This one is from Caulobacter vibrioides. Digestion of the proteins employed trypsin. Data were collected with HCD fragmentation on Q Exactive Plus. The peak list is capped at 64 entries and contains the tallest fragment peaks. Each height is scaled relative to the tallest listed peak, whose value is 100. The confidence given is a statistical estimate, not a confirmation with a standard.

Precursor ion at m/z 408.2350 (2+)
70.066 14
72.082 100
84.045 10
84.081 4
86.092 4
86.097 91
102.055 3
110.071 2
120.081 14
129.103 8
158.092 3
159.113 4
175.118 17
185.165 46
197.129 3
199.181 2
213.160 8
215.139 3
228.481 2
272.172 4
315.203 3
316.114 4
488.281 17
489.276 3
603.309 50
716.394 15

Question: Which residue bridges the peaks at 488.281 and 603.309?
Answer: Between the peaks lies a gap of 115.028, matching aspartate (D), for which the residue mass is 115.027.

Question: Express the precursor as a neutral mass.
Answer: The neutral mass is 814.455 Da, from (m/z − 1.00728) × 2.

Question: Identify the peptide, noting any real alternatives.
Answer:
1. VLDEALR: very high

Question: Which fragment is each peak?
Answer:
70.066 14 unassigned
72.082 100 imm V
84.045 10 imm E-H2O
84.081 4 unassigned
86.092 4 unassigned
86.097 91 imm L/I
102.055 3 imm E
110.071 2 unassigned
120.081 14 unassigned
129.103 8 unassigned
158.092 3 y1-NH3
159.113 4 unassigned
175.118 17 y1
185.165 46 a2
197.129 3 unassigned
199.181 2 unassigned
213.160 8 b2
215.139 3 unassigned
228.481 2 unassigned
272.172 4 unassigned
315.203 3 unassigned
316.114 4 internal DEA
488.281 17 y4
489.276 3 unassigned
603.309 50 y5
716.394 15 y6

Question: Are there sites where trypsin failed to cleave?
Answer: There are none.

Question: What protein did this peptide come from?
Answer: Ubiquinone biosynthesis protein COQ9 (CCNA_03405, A0A0H3CD66), residues 27 to 33.